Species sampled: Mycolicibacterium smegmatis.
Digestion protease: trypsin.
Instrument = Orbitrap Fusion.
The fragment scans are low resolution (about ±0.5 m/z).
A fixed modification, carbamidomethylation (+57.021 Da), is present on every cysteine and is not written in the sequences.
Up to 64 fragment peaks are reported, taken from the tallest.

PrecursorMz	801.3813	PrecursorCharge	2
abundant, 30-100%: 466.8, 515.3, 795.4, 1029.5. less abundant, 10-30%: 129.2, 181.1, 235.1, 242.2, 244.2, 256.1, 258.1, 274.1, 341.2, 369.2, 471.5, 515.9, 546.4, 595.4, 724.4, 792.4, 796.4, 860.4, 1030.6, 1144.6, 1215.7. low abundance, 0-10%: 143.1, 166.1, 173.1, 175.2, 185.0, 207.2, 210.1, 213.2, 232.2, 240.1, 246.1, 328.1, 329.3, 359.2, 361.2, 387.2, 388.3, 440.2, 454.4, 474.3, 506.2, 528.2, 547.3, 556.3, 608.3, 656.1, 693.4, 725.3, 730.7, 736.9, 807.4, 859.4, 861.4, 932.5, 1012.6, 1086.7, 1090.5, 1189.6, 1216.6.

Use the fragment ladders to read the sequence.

The precursor at m/z 801.3813, charge 2+, has a neutral mass of 1600.748 Da.

y series, C-terminal end first, starting from the mass of water plus a proton (19.018):
y1 175.2: +156.2 = R
y2 232.2: +57.0 = G
y(n) 595.4: +363.2 = residues not identified by this step
y(n) 724.4: +129.0 = E
y(n) 795.4: +71.0 = A
y(n) 932.5: +137.1 = H
y(n) 1029.5: +97.0 = P
y(n) 1144.6: +115.1 = D
y(n) 1215.7: +71.1 = A
Subtract the last y ion from the whole peptide (MH+): 386.1 = residues not identified by this step

b ions: N-terminus first, starting mass one proton (1.007):
b(n) 274.1: +273.1 = a gap that could be C(+57.02) + L/I, or S + W
b(n) 387.2: +113.1 = L/I
b(n) 807.4: +420.2 = residues not identified by this step

Together the steps give [gap 273.1]LADPHAE[gap 363.2]GR, with each open stretch written as its mass. Each L may be isoleucine.

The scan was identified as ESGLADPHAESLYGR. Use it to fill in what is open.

The gap of 273.1 is ESG, calculated 273.096.
The gap of 363.2 is SLY, calculated 363.179.
The whole peptide comes to 1600.748 Da, against 1600.748 measured.

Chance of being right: 0.99
Labelled peaks: y1 = 175.2, y2 = 232.2, y5 = 595.4, y6 = 724.4, y7 = 795.4, y8 = 932.5, y8^2 = 466.8, y9 = 1029.5, y9^2 = 515.3, y10 = 1144.6, y11 = 1215.7, y11^2 = 608.3, y13^2 = 693.4, y14^2 = 736.9, b3 = 274.1, b4 = 387.2, b8 = 807.4, b3-H2O = 256.1, b4-H2O = 369.2, b5-H2O = 440.2, b6-NH3 = 556.3, b9-H2O = 860.4, b12-H2O = 1189.6, a3 = 246.1, a4 = 359.2, p-H2O^2 = 792.4, y6 iso1 = 725.3, y7 iso1 = 796.4, b9-H2O iso1 = 861.4, y9 iso1 = 1030.6, y11 iso1 = 1216.6